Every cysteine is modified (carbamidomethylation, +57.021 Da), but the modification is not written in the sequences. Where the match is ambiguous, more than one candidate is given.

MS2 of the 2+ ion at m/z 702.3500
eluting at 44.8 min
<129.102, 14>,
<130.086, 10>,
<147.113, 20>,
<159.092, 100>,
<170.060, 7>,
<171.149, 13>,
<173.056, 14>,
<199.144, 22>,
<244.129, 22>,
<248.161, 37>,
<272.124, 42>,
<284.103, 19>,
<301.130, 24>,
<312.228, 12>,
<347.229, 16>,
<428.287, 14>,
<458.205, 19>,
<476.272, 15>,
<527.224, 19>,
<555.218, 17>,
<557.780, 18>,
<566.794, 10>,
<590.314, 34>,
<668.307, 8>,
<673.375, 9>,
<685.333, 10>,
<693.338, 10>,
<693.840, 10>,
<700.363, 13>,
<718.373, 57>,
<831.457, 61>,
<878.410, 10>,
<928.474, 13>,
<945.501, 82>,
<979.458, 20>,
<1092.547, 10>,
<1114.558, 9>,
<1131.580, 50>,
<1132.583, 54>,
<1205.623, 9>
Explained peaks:
* 129.102 = y1-H2O
* 130.086 = y1-NH3
* 147.113 = y1
* 159.092 = imm W
* 173.056 = b2
* 244.129 = a3
* 248.161 = y2
* 272.124 = b3
* 301.130 = internal WN
* 347.229 = y3
* 458.205 = b4
* 476.272 = y4
* 555.218 = b5-NH3
* 557.780 = y9-NH3++
* 590.314 = y5
* 668.307 = b6-NH3
* 685.333 = b6
* 693.338 = prec-NH3++
* 693.840 = prec-NH3++ 13C
* 700.363 = y6-H2O
* 718.373 = y6
* 831.457 = y7
* 928.474 = y8-NH3
* 945.501 = y8
* 1114.558 = y9-NH3
* 1131.580 = y9
* 1132.583 = y9 13C
Sequences that fit:
1. DGVWNLQNEVTK as its M+1 isotope, 90%
Modifications: none
Molecular formula: C61H95N17O21
Calculated mass: 1401.6888 Da
Backbone bonds with an ion: 10 of 11
Protein: Pre-mRNA-processing-splicing factor 8 (PRPF8, Q6P2Q9)
Taxon: Homo sapiens

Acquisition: Source species: Homo sapiens. The proteins had been digested by trypsin. The experiment used HCD for fragmentation.